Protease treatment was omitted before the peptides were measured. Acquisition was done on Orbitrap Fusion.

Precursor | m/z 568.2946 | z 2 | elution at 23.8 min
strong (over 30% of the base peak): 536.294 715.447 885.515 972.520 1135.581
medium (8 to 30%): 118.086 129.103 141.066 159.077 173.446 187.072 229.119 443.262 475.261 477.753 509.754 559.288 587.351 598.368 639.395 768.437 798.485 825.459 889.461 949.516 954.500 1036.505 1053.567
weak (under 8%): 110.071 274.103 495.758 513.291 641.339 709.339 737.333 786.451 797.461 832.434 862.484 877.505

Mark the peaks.
- y1 +V, 118.09
- y5, 587.35
- y6 +K, 715.45
- y7 +M[+15.9949], 862.48
- y8 +S, 949.52
- y8^2, 475.26
- b2 +GE, 187.07
- b3 +S, 274.10
- b8, 889.46
- b9^2 +E, 509.75
- y2-H2O, 229.12
- y7-CH4SO, 798.49
- y8-CH4SO, 885.52
- y8-CH4SO^2, 443.26
- b6-CH4SO, 641.34
- b8-CH4SO, 825.46
- b9-CH4SO, 954.50
- a2, 159.08
- p-CH4SO^2, 536.29
- p-H2O^2, 559.29
- p, 1135.58

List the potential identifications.
GESM[+15.9949]KRLAEV
Estimated confidence: 99%

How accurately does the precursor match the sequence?
The error is +3.8 ppm relative to the theoretical m/z of 568.2924.

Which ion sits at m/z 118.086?
m/z: 118.086 | Ion: y1 | Description: the last residue (V), charge 1+

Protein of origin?
Endophilin-A2 (SH3GL1, Q99961), residues 118 to 127.

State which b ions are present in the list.
b2, b3, b8 and b9.